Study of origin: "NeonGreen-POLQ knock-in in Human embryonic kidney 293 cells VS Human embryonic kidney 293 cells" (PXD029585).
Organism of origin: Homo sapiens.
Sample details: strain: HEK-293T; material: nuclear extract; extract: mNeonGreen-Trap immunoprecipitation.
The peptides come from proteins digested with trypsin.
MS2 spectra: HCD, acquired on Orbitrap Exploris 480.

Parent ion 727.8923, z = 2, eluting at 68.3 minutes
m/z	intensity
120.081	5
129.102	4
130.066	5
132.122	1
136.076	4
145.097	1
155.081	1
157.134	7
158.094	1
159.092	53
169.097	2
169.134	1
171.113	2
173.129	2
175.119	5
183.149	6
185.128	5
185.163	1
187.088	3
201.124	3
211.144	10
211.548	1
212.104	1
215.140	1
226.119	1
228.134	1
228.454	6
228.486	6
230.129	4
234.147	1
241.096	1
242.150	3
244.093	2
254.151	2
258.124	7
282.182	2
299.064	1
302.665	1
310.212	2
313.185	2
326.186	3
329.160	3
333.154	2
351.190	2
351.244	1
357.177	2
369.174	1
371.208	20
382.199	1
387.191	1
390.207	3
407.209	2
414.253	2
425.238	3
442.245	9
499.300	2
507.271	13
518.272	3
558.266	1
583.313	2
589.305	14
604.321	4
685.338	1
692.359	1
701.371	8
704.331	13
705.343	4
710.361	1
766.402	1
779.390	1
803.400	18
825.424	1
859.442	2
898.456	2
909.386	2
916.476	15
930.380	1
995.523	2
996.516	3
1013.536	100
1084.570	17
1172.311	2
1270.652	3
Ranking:
* LAWAPLVDAQGSAR 0.99
Theoretical neutral mass: 1453.7678 Da
Precursor mass error: +1.6 ppm
Bonds covered: 10 of 13
Species: Homo sapiens
Observed mass: 1453.770 Da
Order not shown by the fragments: L1-A2, G11-A13
Fragment assignments: 157.134 -> a2 | 158.094 -> y1-NH3 | 159.092 -> W immonium | 169.097 -> int AP | 175.119 -> y1 | 183.149 -> int PL-CO | 185.128 -> b2 | 211.144 -> int PL | 230.129 -> int AW-CO | 258.124 -> int AW | 282.182 -> int APL | 310.212 -> int PLV | 329.160 -> int AWA | 371.208 -> b3 | 390.207 -> y4 | 425.238 -> int PLVD | 442.245 -> b4 | 507.271 -> y10++ | 518.272 -> y5 | 589.305 -> y6 | 704.331 -> y7 | 803.400 -> y8 | 916.476 -> y9 | 995.523 -> y10-H2O | 996.516 -> y10-NH3 | 1013.536 -> y10 | 1084.570 -> y11 | 1270.652 -> y12